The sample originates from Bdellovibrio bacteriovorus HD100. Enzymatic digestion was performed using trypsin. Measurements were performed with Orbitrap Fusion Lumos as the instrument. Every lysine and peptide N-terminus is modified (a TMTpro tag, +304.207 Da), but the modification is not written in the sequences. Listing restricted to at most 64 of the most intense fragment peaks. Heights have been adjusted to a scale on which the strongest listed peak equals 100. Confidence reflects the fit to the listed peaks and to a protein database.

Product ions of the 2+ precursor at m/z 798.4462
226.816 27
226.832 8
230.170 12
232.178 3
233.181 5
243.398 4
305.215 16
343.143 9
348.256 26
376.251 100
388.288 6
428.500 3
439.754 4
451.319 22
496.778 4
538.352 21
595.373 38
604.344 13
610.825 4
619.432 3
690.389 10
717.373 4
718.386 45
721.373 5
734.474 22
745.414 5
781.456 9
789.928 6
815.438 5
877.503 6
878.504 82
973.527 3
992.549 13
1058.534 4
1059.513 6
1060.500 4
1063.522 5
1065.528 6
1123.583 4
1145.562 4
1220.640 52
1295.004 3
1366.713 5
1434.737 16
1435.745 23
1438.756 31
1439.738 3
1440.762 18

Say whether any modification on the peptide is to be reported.
No, nothing to report.

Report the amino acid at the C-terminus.
K, that is, lysine.

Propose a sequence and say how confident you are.
APMNPWGSK [99%]

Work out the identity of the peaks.
y1 (451.319); y2 (538.352); y3 (595.373); y4 (781.456); y5 (878.504); y5++ (439.754); y6 (992.549); y6++ (496.778); y7 (1123.583); y8 (1220.640); y8++ (610.825); b1 (376.251); b3 (604.344); b4 (718.386); b5 (815.438); b7 (1058.534); b8 (1145.562); a1 (348.256); a4 (690.389); precursor-NH3++ (789.928); int. PMN (343.143); intact tag (305.215)

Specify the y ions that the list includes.
y1, y2, y3, y4, y5, y6, y7 and y8.